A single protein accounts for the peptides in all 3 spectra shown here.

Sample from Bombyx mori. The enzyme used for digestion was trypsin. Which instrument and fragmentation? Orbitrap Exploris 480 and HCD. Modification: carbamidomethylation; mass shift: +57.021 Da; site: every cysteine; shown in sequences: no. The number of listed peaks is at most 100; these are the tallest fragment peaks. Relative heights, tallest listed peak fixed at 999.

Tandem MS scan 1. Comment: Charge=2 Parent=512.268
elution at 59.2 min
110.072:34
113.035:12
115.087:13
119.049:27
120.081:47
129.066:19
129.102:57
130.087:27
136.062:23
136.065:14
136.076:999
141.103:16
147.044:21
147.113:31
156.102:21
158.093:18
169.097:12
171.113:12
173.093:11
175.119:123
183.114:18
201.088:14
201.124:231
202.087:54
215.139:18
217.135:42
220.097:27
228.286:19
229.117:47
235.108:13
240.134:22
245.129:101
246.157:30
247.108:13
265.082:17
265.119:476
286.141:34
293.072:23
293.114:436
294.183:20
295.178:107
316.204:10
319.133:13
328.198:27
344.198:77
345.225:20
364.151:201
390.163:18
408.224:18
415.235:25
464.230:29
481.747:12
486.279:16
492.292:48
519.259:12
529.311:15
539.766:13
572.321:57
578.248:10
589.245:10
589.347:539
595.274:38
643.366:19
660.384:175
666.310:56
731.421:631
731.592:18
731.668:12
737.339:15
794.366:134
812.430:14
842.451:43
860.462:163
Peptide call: YEAAPFVAR
Chance of being right: 99%
Other candidates: none found
Matched peaks:
120.081,immonium F
136.076,immonium Y
141.103,int. AP-CO
158.093,y1-NH3
169.097,int. AP
171.113,int. VA
173.093,int. EA-CO
175.119,y1
201.088,int. EA
217.135,int. PF-CO
240.134,int. AAP
245.129,int. PF
246.157,y2
265.119,a2
293.114,b2
295.178,y5²⁺
328.198,y3-NH3
344.198,int. PFV
345.225,y3
364.151,b3
415.235,int. APFV
492.292,y4
572.321,y5-NH3
589.347,y5
660.384,y6
731.421,y7
842.451,y8-H2O
860.462,y8

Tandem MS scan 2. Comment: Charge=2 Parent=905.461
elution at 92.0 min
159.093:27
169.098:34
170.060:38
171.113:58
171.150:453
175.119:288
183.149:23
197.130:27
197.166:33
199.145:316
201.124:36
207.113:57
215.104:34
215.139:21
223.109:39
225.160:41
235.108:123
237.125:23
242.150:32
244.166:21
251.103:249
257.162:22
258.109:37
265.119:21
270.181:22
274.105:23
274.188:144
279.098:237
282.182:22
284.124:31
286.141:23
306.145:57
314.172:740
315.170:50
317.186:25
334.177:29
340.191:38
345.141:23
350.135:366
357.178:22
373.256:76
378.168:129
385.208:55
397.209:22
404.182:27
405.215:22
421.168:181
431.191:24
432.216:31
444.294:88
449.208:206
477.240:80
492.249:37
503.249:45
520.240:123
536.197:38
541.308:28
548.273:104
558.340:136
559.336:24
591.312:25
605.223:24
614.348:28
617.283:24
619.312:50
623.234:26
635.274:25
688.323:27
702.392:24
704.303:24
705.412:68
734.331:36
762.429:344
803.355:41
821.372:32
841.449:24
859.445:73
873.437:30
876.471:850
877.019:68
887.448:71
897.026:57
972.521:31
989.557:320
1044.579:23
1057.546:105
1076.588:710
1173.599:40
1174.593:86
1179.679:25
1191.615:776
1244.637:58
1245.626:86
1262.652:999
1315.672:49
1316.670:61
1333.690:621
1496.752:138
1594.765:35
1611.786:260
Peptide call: VVDYAADSINGFNAVVR
Chance of being right: 99%
Other candidates: none found
Matched peaks:
171.113,int. AV
171.150,a2
175.119,y1
199.145,b2
201.124,int. SI
207.113,int. YA-CO
215.104,int. VD
235.108,int. YA
251.103,int. DY-CO
257.162,y2-NH3
258.109,int. AAD
270.181,int. AVV
274.105,int. ADS
274.188,y2
279.098,int. DY
306.145,int. YAA
314.172,b3
315.170,int. SIN
345.141,int. AADS
350.135,int. DYA
373.256,y3
378.168,int. VDY
444.294,y4
449.208,int. VDYA
477.240,b4
541.308,y5-NH3
548.273,b5
558.340,y5
591.312,a6
619.312,b6
705.412,y6
734.331,b7
762.429,y7
803.355,b8-H2O
821.372,b8
859.445,y8-NH3
876.471,y8
972.521,y9-NH3
989.557,y9
1076.588,y10
1173.599,y11-H2O
1174.593,y11-NH3
1191.615,y11
1244.637,y12-H2O
1245.626,y12-NH3
1262.652,y12
1315.672,y13-H2O
1316.670,y13-NH3
1333.690,y13
1496.752,y14
1594.765,y15-NH3
1611.786,y15

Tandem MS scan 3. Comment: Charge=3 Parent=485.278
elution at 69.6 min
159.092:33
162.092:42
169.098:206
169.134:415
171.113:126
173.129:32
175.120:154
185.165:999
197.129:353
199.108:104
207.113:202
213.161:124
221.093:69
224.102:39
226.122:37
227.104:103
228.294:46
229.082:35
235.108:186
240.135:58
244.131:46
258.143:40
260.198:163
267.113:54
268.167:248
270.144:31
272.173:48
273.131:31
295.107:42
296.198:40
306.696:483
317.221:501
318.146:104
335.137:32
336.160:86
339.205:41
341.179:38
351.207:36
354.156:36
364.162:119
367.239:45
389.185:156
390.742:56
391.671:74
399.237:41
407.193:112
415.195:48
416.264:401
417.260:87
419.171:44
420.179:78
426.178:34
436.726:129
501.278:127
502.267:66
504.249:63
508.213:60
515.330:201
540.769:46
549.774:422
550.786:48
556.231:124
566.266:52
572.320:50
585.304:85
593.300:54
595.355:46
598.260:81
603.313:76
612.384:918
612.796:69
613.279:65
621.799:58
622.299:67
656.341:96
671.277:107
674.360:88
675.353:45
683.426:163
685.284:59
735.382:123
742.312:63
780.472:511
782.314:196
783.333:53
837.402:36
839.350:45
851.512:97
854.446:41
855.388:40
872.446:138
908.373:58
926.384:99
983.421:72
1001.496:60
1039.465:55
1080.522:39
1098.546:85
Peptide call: YATAPVAPAPVVAAR
Chance of being right: 99%
Other candidates: none found
Matched peaks:
175.120,y1
207.113,a2
235.108,b2
240.135,int. APA
244.131,int. ATA
268.167,int. APV
270.144,int. TAP
296.198,int. PVV
306.696,y6²⁺
318.146,b3-H2O
336.160,b3
339.205,int. APVA
389.185,b4-H2O
390.742,y8²⁺
399.237,y4-NH3
407.193,b4
416.264,y4
504.249,b5
515.330,y5
585.304,b6-H2O
595.355,y6-NH3
603.313,b6
612.384,y6
656.341,b7-H2O
674.360,b7
683.426,y7
780.472,y8
851.512,y9

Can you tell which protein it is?
Putative cuticle protein (BmorCPR68, C0H6R0).

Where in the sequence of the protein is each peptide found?
VVDYAADSINGFNAVVR (90-106), YEAAPFVAR (173-181), YATAPVAPAPVVAAR (203-217).

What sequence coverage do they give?
covered=41; length=316 residues; coverage=13%